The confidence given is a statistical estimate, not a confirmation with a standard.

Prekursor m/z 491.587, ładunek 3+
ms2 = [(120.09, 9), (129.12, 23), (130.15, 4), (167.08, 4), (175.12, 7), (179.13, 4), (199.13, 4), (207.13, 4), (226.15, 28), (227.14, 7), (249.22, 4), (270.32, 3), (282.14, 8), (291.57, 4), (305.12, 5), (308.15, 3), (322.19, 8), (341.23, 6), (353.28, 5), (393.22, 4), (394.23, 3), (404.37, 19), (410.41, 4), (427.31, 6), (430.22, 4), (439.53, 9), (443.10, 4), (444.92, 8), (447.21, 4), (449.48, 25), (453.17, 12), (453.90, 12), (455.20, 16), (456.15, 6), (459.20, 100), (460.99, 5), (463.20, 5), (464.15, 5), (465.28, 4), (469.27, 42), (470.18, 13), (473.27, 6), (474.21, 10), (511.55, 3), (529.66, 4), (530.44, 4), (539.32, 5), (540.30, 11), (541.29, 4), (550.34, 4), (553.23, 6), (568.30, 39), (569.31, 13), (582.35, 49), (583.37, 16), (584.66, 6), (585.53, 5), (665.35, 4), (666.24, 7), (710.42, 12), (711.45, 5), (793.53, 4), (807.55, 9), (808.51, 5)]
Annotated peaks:
120.09,F immonium
175.12,y1+
207.13,b2-H3PO4+
308.15,b3-H3PO4+
322.19,y2+
404.37,y6++
453.90,b8-H3PO4++
455.20,b4-H3PO4+
456.15,b4-H3PO4+ isotope
459.20,prec-H3PO4+++
460.99,y7++
469.27,y3+
470.18,y3+ isotope
553.23,b4+
568.30,b5-H3PO4+
569.31,b5-H3PO4+ isotope
582.35,y4+
583.37,y4+ isotope
665.35,b6-H3PO4+
666.24,b5+
710.42,y5+
711.45,y5+ isotope
793.53,b7-H3PO4+
807.55,y6+
808.51,y6+ isotope
Candidate: S(ph)HTFLPKIFFR
Probability correct: 0.95
Other candidates: -
Mods: phosphorylation on S1
Elemental formula: C69H102N17O17P
Source protein: 2',3'-cyclic-nucleotide 3'-phosphodiesterase (CNP, P09543)
Residues: 9-19
Protein's organism: Homo sapiens
Measured neutral mass: 1471.739 Da
Stretches of unproven order: S1-F4

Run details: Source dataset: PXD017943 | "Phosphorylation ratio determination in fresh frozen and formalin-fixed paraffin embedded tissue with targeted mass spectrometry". The sample derives from Homo sapiens. Spectrometer: Orbitrap Fusion Lumos. MS2 resolution: low (0.5 m/z tolerance).